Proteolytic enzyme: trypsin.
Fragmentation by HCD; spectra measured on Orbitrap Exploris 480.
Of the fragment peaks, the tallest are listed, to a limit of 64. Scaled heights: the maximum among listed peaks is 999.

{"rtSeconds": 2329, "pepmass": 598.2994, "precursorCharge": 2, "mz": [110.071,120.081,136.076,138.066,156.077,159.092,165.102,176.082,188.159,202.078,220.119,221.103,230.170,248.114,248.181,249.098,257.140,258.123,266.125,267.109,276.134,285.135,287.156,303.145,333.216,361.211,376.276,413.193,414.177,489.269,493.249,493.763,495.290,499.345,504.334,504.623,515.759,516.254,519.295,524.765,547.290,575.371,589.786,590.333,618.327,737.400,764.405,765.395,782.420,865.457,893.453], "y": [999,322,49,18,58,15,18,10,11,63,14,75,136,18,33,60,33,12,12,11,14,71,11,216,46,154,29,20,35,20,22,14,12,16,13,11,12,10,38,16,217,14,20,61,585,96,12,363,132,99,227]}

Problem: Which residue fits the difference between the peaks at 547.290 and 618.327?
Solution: The two peaks differ by 71.037; this matches alanine (A), residue mass 71.037.

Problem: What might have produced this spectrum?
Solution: [TMT6plex]-MWAFQHF
Probability correct: 98%

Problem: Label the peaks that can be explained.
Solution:
303.145 → y2
361.211 → b1
547.290 → b2
618.327 → b3
765.395 → b4
893.453 → b5
515.759 → b6(2+)
285.135 → y2-H2O
413.193 → y3-H2O
414.177 → y3-NH3
333.216 → a1
519.295 → a2
590.333 → a3
737.400 → a4
865.457 → a5
589.786 → precursor-NH3(2+)
258.123 → int(WA)
266.125 → int(QH)
276.134 → int(FQ)
110.071 → H immonium
120.081 → F immonium
159.092 → W immonium
230.170 → intact tag

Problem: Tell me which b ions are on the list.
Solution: b1, b2, b3, b4, b5 and b6.

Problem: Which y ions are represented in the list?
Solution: y2.

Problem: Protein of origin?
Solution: L-lysine-epsilon aminotransferase (EG352_02385, A0AAD0YTL4, Chryseobacterium indologenes), residues 275 to 281; it is shared, with other genes numbering 2.

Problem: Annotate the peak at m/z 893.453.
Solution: The signal at m/z 893.453 is annotated b5: the first 5 residues (MWAFQ), charge 1+.